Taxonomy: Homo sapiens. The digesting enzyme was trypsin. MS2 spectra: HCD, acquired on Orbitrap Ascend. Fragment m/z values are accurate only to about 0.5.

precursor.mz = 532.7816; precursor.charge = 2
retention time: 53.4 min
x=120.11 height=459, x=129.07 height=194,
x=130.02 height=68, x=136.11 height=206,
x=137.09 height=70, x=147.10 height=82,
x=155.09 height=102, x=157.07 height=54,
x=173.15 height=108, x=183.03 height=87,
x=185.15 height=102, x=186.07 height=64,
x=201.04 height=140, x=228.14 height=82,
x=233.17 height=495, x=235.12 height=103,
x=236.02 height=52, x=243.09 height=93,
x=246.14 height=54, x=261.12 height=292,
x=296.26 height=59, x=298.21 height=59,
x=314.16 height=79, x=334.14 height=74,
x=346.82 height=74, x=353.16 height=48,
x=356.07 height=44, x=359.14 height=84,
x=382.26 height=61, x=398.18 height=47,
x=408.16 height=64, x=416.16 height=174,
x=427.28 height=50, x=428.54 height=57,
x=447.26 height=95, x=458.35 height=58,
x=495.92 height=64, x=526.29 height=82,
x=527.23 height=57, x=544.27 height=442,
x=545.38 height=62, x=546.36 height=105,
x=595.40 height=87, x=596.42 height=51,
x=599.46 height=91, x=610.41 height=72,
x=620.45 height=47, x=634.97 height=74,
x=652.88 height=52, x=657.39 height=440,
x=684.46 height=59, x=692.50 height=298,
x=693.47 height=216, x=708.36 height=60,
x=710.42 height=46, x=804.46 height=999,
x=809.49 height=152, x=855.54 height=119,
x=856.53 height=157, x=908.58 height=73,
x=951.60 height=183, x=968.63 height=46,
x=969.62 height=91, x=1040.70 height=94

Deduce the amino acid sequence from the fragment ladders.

Charge 2+ and m/z 532.7816 put the neutral mass of the precursor at 1063.549 Da.

With water plus a proton (19.018) as the starting point, the y ladder from the C-terminus reads:
y? 185.15: +166.13 = a stretch of undetermined residues
y? 416.16: +231.01 = a gap that fits A + C(+57.02) (order open)
y? 544.27: +128.11 = K/Q
y? 657.39: +113.12 = L/I
y? 804.46: +147.07 = F
y? 951.60: +147.14 = F
From the last y ion to the whole peptide (MH+): 112.96 = L/I

Take a proton (1.007) as the start and read the b series from the N-terminus:
b2 261.12: +260.11 = a gap that fits E + M, or F + L/I, or L/I + M(+15.99), or P + Y (order open)
b3 408.16: +147.04 = F

Reading, N- to C-terminus: LFFL(K/Q)<gap 231.01><gap 166.13> (unresolved stretches are given as masses). L = Leu or Ile.

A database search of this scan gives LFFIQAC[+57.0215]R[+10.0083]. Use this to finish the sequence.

AC[+57.0215] weighs 231.068, for the gap of 231.01.
R[+10.0083] weighs 166.109, for the gap of 166.13.
Calculated mass 1063.551 Da; observed 1063.549 Da.

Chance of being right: 99%
Identified fragments:
- immonium F, 120.11
- y1, 185.15
- a2, 233.17
- b2-H2O, 243.09
- b2, 261.12
- y3-H2O, 398.18
- b3, 408.16
- y3, 416.16
- y4-H2O, 526.29
- y4, 544.27
- y4 M+1, 545.38
- y5, 657.39
- y6, 804.46
- y7, 951.60